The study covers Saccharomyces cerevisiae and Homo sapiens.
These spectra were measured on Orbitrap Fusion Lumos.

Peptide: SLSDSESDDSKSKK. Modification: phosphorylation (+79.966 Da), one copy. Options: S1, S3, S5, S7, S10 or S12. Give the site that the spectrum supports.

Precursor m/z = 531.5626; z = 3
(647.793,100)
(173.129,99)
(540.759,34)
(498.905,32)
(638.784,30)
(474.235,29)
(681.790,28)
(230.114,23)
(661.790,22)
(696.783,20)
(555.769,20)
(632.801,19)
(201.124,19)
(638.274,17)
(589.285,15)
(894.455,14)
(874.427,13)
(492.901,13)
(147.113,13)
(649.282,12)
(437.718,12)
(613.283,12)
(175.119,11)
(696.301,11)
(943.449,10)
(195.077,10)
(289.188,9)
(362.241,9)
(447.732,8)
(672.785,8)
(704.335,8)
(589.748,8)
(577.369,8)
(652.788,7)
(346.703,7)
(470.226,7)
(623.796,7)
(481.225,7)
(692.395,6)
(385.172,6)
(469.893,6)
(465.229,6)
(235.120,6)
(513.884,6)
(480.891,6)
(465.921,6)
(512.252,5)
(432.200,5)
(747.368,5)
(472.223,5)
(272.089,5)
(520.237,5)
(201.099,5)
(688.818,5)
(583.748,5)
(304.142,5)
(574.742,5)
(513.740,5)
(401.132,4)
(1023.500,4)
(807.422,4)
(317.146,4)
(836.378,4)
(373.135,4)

Site: S3. Peptide: SLS(ph)DSESDDSKSKK. For b2 at 201.124 and y12++ at 696.783, S3 gives a match and placement on S1 gives none. ion(s): y10++ at 555.769 and y11++ at 613.283 | fits: S3 | does not fit: S5. Evidence: y10++ at 555.769, y11++ at 613.283 and y8 at 894.455. Fits S3. Does not fit S7.

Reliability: 98%
Matched peaks: 647.793 = y12-H3PO4++, 173.129 = a2, 498.905 = parent-H3PO4+++, 696.783 = y12++, 555.769 = y10++, 201.124 = b2, 894.455 = y8, 147.113 = y1, 613.283 = y11++, 289.188 = y5++, 362.241 = y3, 447.732 = y8++, 704.335 = y13-H3PO4++, 577.369 = y5, 346.703 = y6++, 692.395 = y6, 385.172 = b4-H3PO4, 512.252 = y9++, 1023.500 = y9, 807.422 = y7